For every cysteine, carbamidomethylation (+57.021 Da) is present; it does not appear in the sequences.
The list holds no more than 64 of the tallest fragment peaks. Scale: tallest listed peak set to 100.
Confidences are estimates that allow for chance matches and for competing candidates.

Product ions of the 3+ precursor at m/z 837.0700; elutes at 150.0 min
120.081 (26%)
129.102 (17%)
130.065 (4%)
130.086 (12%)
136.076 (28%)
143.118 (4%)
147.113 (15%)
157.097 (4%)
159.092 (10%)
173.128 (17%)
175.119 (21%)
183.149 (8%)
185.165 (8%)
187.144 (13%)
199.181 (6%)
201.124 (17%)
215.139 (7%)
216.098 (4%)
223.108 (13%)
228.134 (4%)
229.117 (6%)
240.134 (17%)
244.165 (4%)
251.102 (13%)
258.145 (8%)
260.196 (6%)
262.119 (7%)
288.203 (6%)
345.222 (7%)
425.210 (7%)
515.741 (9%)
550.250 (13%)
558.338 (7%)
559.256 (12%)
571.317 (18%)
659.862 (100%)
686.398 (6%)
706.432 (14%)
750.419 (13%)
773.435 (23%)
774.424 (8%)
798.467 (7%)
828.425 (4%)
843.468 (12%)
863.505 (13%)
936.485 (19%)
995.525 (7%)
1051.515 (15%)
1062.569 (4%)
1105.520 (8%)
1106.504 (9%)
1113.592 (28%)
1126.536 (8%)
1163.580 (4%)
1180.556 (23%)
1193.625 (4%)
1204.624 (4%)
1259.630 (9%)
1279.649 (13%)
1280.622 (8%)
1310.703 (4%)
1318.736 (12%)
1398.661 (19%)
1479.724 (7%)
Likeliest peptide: [Carbamyl]-TLFSTHYHSLVEDYSQNVAVR
Conf.: firm, 99%
Mods: carbamylation on the N-terminus; Chemical formula: C111H165N31O36; Theoretical neutral mass: 2508.2034 Da; Error: -6.0 ppm; Share of listed intensity explained: 34%; Cleavages seen: 12 of 20; Protein match: DNA mismatch repair protein Msh6 (MSH6, P52701); Protein positions: 1243-1263; Species: Homo sapiens; Measured neutral mass: 2508.188 Da; Order taken from the database: T1-L2, F3-H8, N17-V18, A19-V20
Fragment annotation:
120.081 (26%) [imm. F]
129.102 (17%) [n/a]
130.065 (4%) [n/a]
130.086 (12%) [n/a]
136.076 (28%) [imm. Y]
143.118 (4%) [n/a]
147.113 (15%) [n/a]
157.097 (4%) [n/a]
159.092 (10%) [n/a]
173.128 (17%) [n/a]
175.119 (21%) [y1]
183.149 (8%) [n/a]
185.165 (8%) [n/a]
187.144 (13%) [n/a]
199.181 (6%) [n/a]
201.124 (17%) [n/a]
215.139 (7%) [n/a]
216.098 (4%) [n/a]
223.108 (13%) [n/a]
228.134 (4%) [n/a]
229.117 (6%) [n/a]
240.134 (17%) [b2-H2O]
244.165 (4%) [n/a]
251.102 (13%) [n/a]
258.145 (8%) [b2]
260.196 (6%) [n/a]
262.119 (7%) [n/a]
288.203 (6%) [n/a]
345.222 (7%) [y3]
425.210 (7%) [n/a]
515.741 (9%) [b8++]
550.250 (13%) [b9-H2O++]
558.338 (7%) [y5]
559.256 (12%) [b9++]
571.317 (18%) [n/a]
659.862 (100%) [n/a]
686.398 (6%) [y6]
706.432 (14%) [n/a]
750.419 (13%) [n/a]
773.435 (23%) [y7]
774.424 (8%) [n/a]
798.467 (7%) [n/a]
828.425 (4%) [n/a]
843.468 (12%) [n/a]
863.505 (13%) [n/a]
936.485 (19%) [y8]
995.525 (7%) [n/a]
1051.515 (15%) [y9]
1062.569 (4%) [n/a]
1105.520 (8%) [n/a]
1106.504 (9%) [n/a]
1113.592 (28%) [n/a]
1126.536 (8%) [y19++]
1163.580 (4%) [n/a]
1180.556 (23%) [y10]
1193.625 (4%) [n/a]
1204.624 (4%) [n/a]
1259.630 (9%) [n/a]
1279.649 (13%) [y11]
1280.622 (8%) [n/a]
1310.703 (4%) [n/a]
1318.736 (12%) [n/a]
1398.661 (19%) [n/a]
1479.724 (7%) [y13]

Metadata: This one is from Homo sapiens. Recorded for this sample: run type: fraction series; strain: HEK293; material: cells; dose: 250 µg peptide; fraction: 04. Cleavage enzyme: trypsin. Spectra were acquired by HCD fragmentation.